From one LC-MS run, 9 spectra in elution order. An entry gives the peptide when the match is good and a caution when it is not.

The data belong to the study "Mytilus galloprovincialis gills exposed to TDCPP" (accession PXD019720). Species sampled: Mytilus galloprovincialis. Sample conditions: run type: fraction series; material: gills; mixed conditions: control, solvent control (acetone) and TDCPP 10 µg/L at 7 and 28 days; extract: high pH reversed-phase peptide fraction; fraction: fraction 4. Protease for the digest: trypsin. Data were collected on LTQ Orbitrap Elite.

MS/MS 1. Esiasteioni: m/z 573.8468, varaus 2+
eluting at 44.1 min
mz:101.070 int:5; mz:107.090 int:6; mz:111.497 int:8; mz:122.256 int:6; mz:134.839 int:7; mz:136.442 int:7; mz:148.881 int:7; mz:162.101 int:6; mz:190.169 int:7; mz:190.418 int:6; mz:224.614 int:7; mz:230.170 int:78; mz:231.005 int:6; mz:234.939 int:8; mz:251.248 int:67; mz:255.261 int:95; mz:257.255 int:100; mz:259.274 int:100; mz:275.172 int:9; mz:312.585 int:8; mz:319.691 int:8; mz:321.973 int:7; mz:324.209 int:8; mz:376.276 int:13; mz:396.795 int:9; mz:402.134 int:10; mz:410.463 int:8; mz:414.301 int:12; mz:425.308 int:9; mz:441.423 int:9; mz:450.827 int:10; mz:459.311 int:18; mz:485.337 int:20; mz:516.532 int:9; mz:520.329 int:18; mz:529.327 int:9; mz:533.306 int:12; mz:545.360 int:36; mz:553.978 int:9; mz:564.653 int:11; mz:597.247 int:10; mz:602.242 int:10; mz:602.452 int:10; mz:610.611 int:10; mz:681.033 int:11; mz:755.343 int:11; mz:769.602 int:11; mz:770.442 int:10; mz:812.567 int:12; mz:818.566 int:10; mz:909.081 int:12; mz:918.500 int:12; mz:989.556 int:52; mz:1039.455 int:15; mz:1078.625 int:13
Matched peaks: none made
Hits: none found
Measured neutral mass: 1145.679 Da

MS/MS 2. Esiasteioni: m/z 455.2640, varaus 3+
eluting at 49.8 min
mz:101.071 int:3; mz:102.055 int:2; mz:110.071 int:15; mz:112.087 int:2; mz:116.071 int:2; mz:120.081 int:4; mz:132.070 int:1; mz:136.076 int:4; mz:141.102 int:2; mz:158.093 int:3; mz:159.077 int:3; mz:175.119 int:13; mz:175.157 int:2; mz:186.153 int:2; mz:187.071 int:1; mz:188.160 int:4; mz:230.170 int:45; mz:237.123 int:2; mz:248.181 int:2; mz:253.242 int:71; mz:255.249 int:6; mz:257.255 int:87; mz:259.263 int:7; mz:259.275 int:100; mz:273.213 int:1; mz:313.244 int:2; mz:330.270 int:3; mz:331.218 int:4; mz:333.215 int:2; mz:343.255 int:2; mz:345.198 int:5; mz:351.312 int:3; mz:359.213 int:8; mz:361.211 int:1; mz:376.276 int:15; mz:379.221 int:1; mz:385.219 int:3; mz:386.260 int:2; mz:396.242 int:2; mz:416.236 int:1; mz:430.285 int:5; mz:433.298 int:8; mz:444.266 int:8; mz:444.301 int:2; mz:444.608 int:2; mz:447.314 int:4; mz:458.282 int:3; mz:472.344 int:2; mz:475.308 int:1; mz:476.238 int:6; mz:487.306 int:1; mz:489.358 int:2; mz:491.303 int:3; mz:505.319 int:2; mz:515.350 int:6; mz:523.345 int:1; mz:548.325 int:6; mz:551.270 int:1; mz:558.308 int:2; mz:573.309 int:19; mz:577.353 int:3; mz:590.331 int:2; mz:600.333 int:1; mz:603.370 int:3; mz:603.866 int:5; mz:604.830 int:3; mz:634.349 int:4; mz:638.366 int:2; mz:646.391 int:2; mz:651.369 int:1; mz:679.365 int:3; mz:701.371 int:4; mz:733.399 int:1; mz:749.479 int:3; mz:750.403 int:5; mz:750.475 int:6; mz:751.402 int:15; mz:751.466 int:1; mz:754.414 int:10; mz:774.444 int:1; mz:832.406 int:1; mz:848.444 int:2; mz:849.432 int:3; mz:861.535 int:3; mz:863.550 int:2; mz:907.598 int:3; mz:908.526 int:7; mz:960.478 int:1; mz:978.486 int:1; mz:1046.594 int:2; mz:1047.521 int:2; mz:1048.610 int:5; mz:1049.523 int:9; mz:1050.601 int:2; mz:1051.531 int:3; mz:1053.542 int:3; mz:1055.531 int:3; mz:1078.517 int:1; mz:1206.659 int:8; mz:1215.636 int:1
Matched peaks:
175.119,y1+ +R
396.242,y4++ +QMK[TMT6plex]
359.213,b1+ +[TMT6plex]-E
458.282,b2+ +V
573.309,b3+ +D
701.371,b4+ +Q
832.406,b5+ +M
158.093,y1-NH3+
515.350,y2-NH3+
646.391,y3-NH3+
774.444,y4-NH3+
331.218,a1+
430.285,a2+
101.071,imm Q
102.055,imm E
112.087,imm R-NH3
230.170,intact tag
Hits:
1. [TMT6plex]-EVDQMK[TMT6plex]R, 80%
Measured neutral mass: 1362.770 Da

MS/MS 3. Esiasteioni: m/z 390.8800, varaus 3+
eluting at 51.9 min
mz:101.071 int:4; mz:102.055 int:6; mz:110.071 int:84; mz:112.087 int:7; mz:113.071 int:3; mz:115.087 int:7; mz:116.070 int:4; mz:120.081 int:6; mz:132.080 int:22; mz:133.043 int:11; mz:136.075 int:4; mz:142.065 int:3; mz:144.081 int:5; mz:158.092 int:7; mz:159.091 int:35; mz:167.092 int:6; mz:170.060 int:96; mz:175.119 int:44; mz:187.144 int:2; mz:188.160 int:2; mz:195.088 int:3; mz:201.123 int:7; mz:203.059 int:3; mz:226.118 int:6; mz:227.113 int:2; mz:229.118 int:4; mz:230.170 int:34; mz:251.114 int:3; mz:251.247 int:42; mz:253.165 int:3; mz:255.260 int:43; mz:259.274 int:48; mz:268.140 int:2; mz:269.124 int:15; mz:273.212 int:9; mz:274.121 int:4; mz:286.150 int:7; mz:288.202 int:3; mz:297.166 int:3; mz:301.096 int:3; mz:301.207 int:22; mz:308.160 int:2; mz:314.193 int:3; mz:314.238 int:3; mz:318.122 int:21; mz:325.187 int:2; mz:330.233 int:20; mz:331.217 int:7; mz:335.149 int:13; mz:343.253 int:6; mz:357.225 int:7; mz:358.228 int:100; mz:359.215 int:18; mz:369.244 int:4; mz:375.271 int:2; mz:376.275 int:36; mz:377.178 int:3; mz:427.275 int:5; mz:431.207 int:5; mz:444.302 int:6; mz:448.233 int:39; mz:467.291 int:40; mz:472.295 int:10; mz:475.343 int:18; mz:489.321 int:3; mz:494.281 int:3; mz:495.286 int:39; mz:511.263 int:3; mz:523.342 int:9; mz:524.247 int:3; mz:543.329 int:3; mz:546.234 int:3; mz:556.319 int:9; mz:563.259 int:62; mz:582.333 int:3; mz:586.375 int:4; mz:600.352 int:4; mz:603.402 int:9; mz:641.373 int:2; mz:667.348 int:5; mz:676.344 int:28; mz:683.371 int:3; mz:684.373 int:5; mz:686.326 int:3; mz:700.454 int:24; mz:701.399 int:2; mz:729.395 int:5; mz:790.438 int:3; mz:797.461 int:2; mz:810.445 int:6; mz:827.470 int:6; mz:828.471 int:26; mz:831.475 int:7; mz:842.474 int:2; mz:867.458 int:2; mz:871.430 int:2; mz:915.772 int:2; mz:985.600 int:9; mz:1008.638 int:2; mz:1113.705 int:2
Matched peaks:
175.119,y1+ +R
335.149,y2+ +C[Carbamidomethyl]
448.233,y3+ +L
563.259,y4+ +D
676.344,y5+ +L
226.118,y5+++
301.207,b1+ +[TMT6plex]-A
358.228,b2+ +G
495.286,b3+ +H
158.092,y1-NH3+
318.122,y2-NH3+
431.207,y3-NH3+
546.234,y4-NH3+
273.212,a1+
330.233,a2+
467.291,a3+
167.092,GH-CO internal
195.088,GH internal
201.123,LD-CO internal
229.118,LD internal
274.121,LC[Carbamidomethyl] internal
110.071,imm H
112.087,imm R-NH3
133.043,imm C(cam)
230.170,intact tag
Hits:
1. [TMT6plex]-AGHLDLC[Carbamidomethyl]R, 98%
Measured neutral mass: 1169.618 Da

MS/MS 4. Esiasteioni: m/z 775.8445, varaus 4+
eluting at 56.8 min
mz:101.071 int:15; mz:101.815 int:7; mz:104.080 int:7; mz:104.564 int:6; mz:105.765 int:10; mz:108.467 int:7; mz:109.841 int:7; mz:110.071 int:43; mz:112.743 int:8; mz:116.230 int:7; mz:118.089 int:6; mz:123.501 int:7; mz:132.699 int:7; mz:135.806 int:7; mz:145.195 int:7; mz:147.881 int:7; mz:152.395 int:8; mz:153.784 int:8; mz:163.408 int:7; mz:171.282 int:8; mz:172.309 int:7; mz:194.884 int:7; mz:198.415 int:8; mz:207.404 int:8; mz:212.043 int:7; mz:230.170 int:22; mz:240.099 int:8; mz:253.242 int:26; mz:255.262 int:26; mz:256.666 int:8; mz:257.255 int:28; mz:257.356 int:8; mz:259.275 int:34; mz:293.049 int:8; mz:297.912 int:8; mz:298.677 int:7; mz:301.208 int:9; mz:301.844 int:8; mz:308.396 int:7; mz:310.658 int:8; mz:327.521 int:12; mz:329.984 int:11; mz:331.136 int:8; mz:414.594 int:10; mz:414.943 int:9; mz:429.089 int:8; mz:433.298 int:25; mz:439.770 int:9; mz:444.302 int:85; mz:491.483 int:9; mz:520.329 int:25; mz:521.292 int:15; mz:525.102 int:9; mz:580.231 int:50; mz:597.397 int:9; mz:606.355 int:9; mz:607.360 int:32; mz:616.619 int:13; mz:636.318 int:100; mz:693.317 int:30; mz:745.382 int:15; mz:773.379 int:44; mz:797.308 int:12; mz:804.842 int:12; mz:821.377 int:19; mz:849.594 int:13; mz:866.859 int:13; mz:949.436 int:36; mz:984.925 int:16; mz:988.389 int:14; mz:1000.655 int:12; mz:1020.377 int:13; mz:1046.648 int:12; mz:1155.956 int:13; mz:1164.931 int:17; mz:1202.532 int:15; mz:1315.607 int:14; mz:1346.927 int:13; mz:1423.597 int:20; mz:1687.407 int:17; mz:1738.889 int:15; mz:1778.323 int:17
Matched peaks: none made
Hits: no confident match
Measured neutral mass: 3099.349 Da

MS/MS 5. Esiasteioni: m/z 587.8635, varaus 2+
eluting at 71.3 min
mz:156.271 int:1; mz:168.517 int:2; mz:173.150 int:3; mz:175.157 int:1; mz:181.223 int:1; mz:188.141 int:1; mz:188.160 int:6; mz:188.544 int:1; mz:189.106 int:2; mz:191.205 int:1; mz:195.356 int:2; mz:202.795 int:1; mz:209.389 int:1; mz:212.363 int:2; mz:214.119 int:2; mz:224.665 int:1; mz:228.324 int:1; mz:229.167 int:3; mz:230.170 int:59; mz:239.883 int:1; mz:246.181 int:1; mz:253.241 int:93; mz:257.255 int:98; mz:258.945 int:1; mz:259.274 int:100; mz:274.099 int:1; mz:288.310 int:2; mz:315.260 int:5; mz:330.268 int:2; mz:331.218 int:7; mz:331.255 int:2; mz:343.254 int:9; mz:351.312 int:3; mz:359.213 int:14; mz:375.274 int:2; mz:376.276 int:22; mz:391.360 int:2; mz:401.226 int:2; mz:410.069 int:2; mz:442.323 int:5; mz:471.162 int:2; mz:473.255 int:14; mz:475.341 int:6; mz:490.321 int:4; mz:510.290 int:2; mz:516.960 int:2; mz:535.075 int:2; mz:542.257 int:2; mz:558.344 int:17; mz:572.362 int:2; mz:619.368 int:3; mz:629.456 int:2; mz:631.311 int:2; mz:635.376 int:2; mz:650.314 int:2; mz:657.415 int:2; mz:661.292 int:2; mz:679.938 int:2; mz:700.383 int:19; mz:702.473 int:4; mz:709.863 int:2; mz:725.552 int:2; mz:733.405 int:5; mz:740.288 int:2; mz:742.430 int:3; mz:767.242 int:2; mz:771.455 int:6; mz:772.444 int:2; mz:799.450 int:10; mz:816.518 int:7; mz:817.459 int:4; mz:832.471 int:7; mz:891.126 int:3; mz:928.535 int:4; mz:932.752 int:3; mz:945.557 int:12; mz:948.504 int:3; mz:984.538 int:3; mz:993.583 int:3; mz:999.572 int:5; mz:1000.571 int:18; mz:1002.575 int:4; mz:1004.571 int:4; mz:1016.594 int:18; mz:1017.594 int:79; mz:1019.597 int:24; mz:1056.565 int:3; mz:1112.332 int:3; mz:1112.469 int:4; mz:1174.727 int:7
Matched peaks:
376.276,y1+ +K[TMT6plex]
490.321,y3+ +GG
619.368,y4+ +E
733.405,y5+ +N
832.471,y6+ +V
343.254,b1+ +[TMT6plex]-L
442.323,b2+ +V
742.430,b5+ +NEG
799.450,b6+ +G
315.260,a1+
771.455,a6+
1174.727,prec+
230.170,intact tag
Hits:
1. [TMT6plex]-LVNEGGK[TMT6plex], 80%
Measured neutral mass: 1173.712 Da

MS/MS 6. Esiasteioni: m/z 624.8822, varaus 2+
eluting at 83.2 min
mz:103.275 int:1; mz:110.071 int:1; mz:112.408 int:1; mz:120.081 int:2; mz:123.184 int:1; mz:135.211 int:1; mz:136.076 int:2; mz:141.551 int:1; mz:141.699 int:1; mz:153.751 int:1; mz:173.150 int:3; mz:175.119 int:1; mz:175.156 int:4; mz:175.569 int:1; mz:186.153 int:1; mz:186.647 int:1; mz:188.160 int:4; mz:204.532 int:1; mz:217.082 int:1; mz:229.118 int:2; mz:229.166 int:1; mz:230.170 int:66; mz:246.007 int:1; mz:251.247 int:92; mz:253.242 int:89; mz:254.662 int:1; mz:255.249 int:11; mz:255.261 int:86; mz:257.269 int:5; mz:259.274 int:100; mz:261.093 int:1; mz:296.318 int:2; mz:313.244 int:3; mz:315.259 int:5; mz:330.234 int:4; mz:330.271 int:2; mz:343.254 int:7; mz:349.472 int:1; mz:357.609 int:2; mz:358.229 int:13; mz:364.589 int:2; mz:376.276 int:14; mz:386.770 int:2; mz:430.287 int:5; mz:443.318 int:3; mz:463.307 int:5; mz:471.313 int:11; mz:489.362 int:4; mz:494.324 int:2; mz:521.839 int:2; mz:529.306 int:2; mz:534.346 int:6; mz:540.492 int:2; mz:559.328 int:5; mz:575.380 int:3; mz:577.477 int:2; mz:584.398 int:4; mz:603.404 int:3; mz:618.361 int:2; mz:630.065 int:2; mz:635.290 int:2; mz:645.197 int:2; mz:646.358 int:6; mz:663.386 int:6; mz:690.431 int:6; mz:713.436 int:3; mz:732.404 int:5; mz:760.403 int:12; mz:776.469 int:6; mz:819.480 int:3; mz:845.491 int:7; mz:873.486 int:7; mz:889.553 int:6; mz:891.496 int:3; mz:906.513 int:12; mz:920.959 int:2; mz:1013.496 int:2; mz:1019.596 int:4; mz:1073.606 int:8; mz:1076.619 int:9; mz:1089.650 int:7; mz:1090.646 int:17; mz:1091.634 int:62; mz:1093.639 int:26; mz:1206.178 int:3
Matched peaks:
376.276,y1+ +K[TMT6plex]
489.362,y2+ +I
603.404,y3+ +N
690.431,y4+ +S
819.480,y5+ +E
906.513,y6+ +S
343.254,b1+ +[TMT6plex]-L
430.287,b2+ +S
559.328,b3+ +E
646.358,b4+ +S
760.403,b5+ +N
873.486,b6+ +I
315.259,a1+
732.404,a5+
845.491,a6+
230.170,intact tag
Hits:
1. [TMT6plex]-LSESNIK[TMT6plex], 85%
Measured neutral mass: 1247.750 Da

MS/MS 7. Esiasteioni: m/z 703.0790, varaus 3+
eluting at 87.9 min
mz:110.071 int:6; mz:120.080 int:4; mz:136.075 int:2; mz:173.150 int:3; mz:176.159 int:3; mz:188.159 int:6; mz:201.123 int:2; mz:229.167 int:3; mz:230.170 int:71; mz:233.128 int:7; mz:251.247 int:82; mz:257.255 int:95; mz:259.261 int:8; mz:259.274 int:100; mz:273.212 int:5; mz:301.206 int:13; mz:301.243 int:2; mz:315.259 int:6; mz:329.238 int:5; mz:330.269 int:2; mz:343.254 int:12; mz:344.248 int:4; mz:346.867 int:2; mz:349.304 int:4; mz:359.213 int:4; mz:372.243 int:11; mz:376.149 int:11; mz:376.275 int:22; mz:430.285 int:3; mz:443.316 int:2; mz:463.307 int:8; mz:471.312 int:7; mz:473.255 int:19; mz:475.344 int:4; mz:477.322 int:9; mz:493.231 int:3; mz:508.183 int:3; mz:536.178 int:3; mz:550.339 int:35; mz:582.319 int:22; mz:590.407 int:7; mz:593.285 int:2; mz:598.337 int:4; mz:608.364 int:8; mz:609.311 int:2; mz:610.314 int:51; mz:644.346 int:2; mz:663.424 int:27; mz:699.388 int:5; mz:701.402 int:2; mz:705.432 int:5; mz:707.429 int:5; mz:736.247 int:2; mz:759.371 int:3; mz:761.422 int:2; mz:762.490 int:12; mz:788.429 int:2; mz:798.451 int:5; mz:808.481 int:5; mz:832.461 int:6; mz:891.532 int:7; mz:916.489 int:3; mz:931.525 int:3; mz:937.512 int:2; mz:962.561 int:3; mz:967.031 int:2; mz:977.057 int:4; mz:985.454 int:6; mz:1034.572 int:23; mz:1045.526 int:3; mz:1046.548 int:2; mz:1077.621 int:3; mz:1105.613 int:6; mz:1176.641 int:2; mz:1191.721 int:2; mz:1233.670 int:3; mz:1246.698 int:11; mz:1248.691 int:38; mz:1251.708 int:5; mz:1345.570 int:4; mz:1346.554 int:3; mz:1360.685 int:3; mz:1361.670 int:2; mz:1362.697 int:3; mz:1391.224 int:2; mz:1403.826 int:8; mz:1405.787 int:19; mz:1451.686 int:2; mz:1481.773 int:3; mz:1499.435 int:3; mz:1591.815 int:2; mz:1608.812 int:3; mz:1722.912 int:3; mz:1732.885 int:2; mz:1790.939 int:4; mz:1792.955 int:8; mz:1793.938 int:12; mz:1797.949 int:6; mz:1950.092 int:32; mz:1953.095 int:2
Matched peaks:
376.275,y1+ +K[TMT6plex]
477.322,y2+ +T
590.407,y3+ +L
705.432,y4+ +D
1191.721,y6+ +EK[TMT6plex]
343.254,b1+ +[TMT6plex]-L
471.312,b2+ +Q
701.402,b4+ +TE
788.429,b5+ +S
916.489,b6+ +Q
1045.526,b7+ +E
315.259,a1+
443.316,a2+
230.170,intact tag
Hits:
1. [TMT6plex]-LQTESQEK[TMT6plex]DLTK[TMT6plex], 90%
Measured neutral mass: 2106.215 Da

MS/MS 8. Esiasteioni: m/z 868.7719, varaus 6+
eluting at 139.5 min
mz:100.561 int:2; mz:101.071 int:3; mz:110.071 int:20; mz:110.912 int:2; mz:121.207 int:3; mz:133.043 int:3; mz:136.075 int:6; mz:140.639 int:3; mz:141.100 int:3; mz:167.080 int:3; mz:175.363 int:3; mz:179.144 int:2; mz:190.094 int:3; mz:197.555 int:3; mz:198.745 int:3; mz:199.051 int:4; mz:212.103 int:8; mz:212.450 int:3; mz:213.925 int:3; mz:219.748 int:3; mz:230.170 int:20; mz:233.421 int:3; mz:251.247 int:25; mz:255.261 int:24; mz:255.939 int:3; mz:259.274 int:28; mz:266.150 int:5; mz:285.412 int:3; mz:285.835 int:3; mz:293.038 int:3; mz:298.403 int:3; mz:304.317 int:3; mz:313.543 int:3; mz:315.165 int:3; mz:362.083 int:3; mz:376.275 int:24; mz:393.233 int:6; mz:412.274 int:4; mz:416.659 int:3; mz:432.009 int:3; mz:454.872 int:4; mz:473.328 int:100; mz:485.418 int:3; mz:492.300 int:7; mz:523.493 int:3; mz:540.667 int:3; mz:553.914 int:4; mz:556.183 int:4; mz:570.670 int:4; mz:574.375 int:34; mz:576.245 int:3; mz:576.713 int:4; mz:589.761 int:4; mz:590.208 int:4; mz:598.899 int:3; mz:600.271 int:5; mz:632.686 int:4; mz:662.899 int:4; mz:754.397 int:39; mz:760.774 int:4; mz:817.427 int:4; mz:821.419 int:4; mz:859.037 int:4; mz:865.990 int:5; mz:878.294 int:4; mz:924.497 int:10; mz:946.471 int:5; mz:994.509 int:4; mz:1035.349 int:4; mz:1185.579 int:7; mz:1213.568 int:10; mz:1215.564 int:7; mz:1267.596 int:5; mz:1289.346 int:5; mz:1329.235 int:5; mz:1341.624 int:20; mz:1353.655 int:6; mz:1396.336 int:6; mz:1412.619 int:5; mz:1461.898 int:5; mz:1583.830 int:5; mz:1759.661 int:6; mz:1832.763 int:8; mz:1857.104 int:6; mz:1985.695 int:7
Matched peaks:
376.275,y1+ +K[TMT6plex]
473.328,y2+ +P
574.375,y3+ +T
393.233,b1+ +[TMT6plex]-Y
492.300,b2+ +V
754.397,b4+ +FD
924.497,b6+ +IG
1213.568,b8+ +C[Carbamidomethyl]E
1341.624,b9+ +Q
1215.564,b18-H2O++
1185.579,a8+
212.103,PN internal
315.165,NVT internal
101.071,imm Q
110.071,imm H
133.043,imm C(cam)
136.075,imm Y
230.170,intact tag
Hits:
1. [TMT6plex]-YVFDIGC[Carbamidomethyl]EQHGEYIHIEQEK[TMT6plex]EDK[TMT6plex]AADDEEASPNVTPK[TMT6plex], 90%
Measured neutral mass: 5206.588 Da

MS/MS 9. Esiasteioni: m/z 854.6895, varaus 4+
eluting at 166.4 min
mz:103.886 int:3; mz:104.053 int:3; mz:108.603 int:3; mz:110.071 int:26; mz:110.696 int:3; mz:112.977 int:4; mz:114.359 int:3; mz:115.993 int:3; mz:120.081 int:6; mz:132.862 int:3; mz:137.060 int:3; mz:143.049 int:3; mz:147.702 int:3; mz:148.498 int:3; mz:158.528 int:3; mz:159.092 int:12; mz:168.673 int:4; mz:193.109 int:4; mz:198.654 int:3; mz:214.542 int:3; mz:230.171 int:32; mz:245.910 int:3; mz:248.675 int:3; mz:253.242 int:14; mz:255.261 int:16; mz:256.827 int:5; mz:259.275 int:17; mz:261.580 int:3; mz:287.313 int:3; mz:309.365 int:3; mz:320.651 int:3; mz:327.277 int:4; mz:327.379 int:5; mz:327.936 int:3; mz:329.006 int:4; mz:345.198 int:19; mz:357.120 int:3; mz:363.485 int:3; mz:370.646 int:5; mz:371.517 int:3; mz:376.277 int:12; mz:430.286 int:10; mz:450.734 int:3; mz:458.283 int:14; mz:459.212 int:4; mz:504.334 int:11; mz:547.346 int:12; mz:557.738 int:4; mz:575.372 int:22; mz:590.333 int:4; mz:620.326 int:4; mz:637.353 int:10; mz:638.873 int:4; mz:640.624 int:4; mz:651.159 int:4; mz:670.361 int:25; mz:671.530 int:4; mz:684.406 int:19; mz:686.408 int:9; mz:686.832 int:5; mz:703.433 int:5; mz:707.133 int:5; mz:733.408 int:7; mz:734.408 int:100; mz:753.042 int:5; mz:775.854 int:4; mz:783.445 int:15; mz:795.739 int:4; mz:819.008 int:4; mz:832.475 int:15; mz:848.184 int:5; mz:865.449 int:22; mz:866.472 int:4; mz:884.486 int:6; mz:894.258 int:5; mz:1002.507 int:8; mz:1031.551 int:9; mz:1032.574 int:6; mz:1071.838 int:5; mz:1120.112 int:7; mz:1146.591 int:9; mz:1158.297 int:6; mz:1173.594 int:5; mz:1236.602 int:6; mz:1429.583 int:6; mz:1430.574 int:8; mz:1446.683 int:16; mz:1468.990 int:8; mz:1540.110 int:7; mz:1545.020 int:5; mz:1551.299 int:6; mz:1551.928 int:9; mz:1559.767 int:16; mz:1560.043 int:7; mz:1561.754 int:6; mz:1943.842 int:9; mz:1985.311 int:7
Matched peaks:
376.277,y1+ +K[TMT6plex]
504.334,y2+ +Q
575.372,y3+ +A
703.433,y4+ +Q
832.475,y5+ +E
1032.574,y7+ +SL
620.326,b4+
733.408,b5+ +L
686.408,y4-NH3+
104.053,imm M
230.171,intact tag
Hits:
1. [TMT6plex]-SMATLEEK[TMT6plex]ESEMNVMQSSLEQAQK[TMT6plex], 90%
Measured neutral mass: 3414.729 Da